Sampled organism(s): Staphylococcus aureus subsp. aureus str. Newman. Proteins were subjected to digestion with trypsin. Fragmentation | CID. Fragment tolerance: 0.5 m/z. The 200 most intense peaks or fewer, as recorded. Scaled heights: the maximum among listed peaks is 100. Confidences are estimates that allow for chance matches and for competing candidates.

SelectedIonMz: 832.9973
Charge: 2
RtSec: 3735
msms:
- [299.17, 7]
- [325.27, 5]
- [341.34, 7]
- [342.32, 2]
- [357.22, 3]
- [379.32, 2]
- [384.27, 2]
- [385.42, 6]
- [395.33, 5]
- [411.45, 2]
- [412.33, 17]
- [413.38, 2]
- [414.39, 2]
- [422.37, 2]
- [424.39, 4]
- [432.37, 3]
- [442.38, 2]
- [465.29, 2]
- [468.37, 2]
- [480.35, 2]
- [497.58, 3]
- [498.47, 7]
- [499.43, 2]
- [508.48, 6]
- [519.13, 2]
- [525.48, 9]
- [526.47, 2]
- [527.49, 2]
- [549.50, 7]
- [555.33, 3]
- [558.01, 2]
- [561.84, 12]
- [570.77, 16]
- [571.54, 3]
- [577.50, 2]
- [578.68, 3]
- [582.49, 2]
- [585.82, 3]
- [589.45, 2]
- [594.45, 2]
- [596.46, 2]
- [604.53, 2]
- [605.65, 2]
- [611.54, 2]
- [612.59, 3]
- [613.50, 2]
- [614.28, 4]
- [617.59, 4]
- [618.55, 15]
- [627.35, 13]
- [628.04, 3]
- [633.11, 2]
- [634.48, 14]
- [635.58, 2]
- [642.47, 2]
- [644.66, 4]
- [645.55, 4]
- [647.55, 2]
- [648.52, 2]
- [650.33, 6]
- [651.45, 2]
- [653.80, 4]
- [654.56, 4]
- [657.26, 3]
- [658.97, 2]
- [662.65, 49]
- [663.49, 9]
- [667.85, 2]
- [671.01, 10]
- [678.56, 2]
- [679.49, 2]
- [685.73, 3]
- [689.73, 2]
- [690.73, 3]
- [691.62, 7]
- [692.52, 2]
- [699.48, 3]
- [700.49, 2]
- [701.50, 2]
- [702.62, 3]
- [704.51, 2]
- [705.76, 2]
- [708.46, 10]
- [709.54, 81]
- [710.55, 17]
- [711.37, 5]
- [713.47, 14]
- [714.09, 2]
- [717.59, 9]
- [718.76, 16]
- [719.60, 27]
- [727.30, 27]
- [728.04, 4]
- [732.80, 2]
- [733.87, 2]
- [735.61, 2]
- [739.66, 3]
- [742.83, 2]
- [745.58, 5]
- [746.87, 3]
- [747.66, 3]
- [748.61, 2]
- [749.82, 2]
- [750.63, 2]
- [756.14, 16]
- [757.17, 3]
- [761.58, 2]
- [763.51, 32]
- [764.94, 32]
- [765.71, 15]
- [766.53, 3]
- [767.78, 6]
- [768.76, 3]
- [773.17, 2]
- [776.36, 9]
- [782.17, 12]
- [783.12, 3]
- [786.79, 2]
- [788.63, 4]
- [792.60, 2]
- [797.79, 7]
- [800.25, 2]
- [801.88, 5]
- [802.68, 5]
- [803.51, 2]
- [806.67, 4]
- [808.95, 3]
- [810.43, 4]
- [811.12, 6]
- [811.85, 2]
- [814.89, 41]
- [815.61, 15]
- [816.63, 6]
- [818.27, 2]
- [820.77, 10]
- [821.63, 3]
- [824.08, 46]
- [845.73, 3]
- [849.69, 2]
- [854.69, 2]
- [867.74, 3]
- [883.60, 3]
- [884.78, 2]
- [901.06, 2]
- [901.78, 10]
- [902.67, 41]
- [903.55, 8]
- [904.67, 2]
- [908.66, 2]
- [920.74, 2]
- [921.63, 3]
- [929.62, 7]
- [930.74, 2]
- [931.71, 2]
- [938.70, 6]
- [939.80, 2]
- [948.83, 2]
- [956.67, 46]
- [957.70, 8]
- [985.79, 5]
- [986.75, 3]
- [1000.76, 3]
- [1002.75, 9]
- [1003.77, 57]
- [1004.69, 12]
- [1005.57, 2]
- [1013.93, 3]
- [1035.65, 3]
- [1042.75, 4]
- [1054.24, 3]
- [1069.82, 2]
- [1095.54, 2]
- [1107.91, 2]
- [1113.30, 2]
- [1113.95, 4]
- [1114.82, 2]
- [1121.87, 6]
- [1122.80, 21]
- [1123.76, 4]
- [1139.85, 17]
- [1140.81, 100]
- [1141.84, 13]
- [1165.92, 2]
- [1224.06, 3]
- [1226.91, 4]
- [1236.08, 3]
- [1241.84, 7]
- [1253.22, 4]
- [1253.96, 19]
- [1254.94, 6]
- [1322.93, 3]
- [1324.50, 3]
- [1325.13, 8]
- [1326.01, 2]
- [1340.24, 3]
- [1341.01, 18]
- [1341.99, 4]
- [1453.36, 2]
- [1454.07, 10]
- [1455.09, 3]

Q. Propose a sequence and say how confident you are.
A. INIAIHTGK(+8)PGMVIGK(+8) - very high, 99%

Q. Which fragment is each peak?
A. [(325.27, "y3"), (341.34, "b3"), (395.33, "b4-NH3"), (412.33, "b4"), (413.38, "b4 M+1"), (424.39, "y4"), (508.48, "b5-NH3"), (525.48, "b5"), (526.47, "b5 M+1"), (594.45, "y6-H2O"), (612.59, "y6"), (618.55, "y12-H2O++"), (634.48, "a6"), (645.55, "b6-NH3"), (662.65, "b6"), (663.49, "b6 M+1"), (671.01, "b13++"), (709.54, "y7"), (710.55, "y7 M+1"), (719.60, "y14++"), (745.58, "b7-H2O"), (756.14, "b15++"), (763.51, "b7"), (824.08, "p-H2O++"), (845.73, "y8"), (902.67, "y9"), (903.55, "y9 M+1"), (938.70, "b9-H2O"), (939.80, "b9-H2O M+1"), (956.67, "b9"), (957.70, "b9 M+1"), (1003.77, "y10"), (1004.69, "y10 M+1"), (1122.80, "y11-H2O"), (1140.81, "y11"), (1141.84, "y11 M+1"), (1241.84, "b12"), (1253.96, "y12"), (1254.94, "y12 M+1"), (1322.93, "b13-H2O"), (1341.01, "b13"), (1341.99, "b13 M+1"), (1454.07, "b14"), (1455.09, "b14 M+1")]

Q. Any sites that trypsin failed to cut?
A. Missed sites: 0.